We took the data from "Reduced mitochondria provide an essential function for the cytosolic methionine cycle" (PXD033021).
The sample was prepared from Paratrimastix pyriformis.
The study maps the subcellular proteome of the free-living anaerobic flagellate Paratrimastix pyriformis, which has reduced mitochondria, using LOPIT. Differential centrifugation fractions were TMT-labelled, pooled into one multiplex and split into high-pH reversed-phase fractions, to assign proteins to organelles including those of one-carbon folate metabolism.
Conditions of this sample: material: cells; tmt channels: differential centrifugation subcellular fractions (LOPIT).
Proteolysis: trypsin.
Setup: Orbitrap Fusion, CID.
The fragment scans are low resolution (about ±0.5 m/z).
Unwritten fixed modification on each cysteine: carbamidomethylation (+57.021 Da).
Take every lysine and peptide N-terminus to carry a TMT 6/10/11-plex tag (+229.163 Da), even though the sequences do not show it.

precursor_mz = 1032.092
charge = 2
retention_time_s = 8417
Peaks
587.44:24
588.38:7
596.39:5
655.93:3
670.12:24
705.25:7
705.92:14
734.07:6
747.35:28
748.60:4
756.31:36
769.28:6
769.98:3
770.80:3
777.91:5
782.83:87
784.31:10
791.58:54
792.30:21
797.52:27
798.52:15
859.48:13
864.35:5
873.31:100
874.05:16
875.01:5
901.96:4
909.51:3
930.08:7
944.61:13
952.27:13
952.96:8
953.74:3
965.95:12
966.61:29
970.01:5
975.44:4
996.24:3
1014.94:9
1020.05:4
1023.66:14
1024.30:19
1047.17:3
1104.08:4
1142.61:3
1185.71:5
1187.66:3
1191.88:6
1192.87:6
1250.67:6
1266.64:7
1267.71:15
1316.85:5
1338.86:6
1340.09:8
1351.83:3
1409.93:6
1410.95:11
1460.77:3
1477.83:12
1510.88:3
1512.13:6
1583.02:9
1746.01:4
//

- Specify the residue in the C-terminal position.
  Asparagine, i.e. N.

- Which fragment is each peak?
  y11 at 1266.64 | b1 +K at 587.44 | b3 +PL at 797.52 | b7 at 1191.88 | b8 +F at 1338.86 | b8++ at 670.12 | b9 +A at 1409.93 | b10 +T at 1510.88 | b10++ at 756.31 | b11++ +A at 791.58 | b12++ +Y at 873.31 | b1 isotope at 588.38 | b3 isotope at 798.52 | b7 isotope at 1192.87

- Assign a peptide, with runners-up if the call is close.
  1. KPLPPSLFATAYWN, very strong, 99%

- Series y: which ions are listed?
  y11.